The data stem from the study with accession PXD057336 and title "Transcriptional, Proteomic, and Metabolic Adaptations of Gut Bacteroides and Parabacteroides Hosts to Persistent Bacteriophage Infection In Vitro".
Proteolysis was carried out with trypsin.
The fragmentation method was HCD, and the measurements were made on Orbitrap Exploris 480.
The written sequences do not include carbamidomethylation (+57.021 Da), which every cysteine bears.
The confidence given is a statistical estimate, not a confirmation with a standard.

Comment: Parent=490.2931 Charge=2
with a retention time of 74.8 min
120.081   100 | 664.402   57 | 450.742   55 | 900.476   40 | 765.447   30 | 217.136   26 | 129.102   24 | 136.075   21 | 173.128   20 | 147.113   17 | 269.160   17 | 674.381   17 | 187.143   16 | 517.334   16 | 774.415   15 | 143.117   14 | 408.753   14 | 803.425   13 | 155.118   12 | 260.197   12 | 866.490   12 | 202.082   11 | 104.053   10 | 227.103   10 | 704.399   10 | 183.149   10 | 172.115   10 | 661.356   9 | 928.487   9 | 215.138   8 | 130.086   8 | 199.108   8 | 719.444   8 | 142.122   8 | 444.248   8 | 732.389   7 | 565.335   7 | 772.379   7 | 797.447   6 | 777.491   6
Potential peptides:
1. LTSLFASLK	99%
Calculated monoisotopic mass: 978.5750 Da | Mass error: -3.4 ppm | Cleavages seen: 5 of 8 | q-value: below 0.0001 | Precursor neutral mass: 978.572 Da | Stretches of unproven order: S3-L4, F5-S7
Annotation: immonium F = 120.081 | y7 = 765.447 | y1-H2O = 129.102 | y1 = 147.113 | a2 = 187.143 | y2 = 260.197 | y8 = 866.490 | b2 = 215.138 | y1-NH3 = 130.086 | y5 = 565.335
Probably mixed in: FGGKLEAAIGIPEEELRK [z=4] - y5 = 674.381 | b8 = 774.415 | y6 = 803.425 | y7 = 900.476